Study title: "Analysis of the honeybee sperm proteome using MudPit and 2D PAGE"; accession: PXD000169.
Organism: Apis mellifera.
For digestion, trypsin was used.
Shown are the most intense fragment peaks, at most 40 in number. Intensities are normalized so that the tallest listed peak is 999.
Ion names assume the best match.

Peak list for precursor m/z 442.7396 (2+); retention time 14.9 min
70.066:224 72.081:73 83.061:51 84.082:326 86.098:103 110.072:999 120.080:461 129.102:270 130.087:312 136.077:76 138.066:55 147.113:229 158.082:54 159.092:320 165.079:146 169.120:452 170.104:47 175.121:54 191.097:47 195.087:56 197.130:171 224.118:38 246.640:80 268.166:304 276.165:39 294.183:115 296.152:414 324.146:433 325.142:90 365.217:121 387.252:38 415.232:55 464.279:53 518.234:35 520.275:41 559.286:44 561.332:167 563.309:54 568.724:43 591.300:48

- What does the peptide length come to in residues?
  7 residues.

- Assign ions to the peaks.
  m/z 147.11: y1+
m/z 294.18: y2+
m/z 365.22: y3+
m/z 464.28: y4+
m/z 561.33: y5+
m/z 324.15: b2+
m/z 520.28: b4+
m/z 591.30: b5+
m/z 296.15: b5++
m/z 129.10: y1-H2O+
m/z 130.09: y1-NH3+
m/z 563.31: a5+
m/z 197.13: internal PV
m/z 268.17: internal PVA
m/z 415.23: internal PVAF
m/z 70.07: imm. P
m/z 72.08: imm. V
m/z 84.08: imm. K-NH3
m/z 110.07: imm. H
m/z 120.08: imm. F
m/z 159.09: imm. W

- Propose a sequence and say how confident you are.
  HWPVAFK, high

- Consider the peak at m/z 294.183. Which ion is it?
  The ion y2+ accounts for m/z 294.183: the last 2 residues (FK), charge 1+.

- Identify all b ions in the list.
  b2, b4 and b5.

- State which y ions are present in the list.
  y1, y2, y3, y4 and y5.